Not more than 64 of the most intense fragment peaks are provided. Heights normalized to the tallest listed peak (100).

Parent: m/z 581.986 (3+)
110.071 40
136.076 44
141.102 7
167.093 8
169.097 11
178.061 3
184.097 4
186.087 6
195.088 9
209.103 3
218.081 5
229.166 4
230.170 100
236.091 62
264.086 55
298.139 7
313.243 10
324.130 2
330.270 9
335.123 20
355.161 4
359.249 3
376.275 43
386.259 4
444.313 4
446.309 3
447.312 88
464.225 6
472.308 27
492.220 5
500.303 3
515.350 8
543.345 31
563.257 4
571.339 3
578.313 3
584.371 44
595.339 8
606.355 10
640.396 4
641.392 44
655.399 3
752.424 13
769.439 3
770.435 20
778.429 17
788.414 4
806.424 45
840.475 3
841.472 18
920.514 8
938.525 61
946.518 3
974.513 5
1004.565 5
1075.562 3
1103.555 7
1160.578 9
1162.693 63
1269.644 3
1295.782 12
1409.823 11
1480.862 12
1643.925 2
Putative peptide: (+229.16)-YANK(+100.02)PAEGHAK(+229.16) [0.90]
Modified residues: a TMT 6/10/11-plex tag on the N-terminus, succinylation on K4 and a TMT 6/10/11-plex tag on K11 | Formula: C72[13C]8H124N18[15N]2O23 | Calculated mass: 1742.9357 Da | Intensity explained: 63% | Cleavages seen: 8 of 10 | From protein: Large ribosomal subunit protein uL3 (rplC, P60448) | Protein's organism: Staphylococcus aureus | Measured neutral mass: 1742.936 Da | Order not fixed by the main ion series: Y1-N3
Ions assigned:
mz,ion
110.071,imm(H)
136.076,imm(Y)
141.102,internal-PA-CO
167.093,internal-GH-CO
169.097,internal-PA
186.087,internal-AN
195.088,internal-GH
209.103,internal-HA
230.170,cleaved tag
298.139,internal-PAE
324.130,internal-EGH
355.161,internal-PAEG
359.249,y1-NH3+
376.275,y1+
447.312,y2+
492.220,internal-PAEGH
563.257,internal-PAEGHA
578.313,b3+
584.371,y3+
641.392,y4+
752.424,y5-H2O+
770.435,y5+
778.429,a4+
788.414,b4-H2O+
806.424,b4+
841.472,y6+
920.514,y7-H2O+
938.525,y7+
946.518,a6+
974.513,b6+
1075.562,a7+
1103.555,b7+
1160.578,b8+

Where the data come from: Species of origin: Staphylococcus aureus. Protease: trypsin. The instrument used was Q Exactive.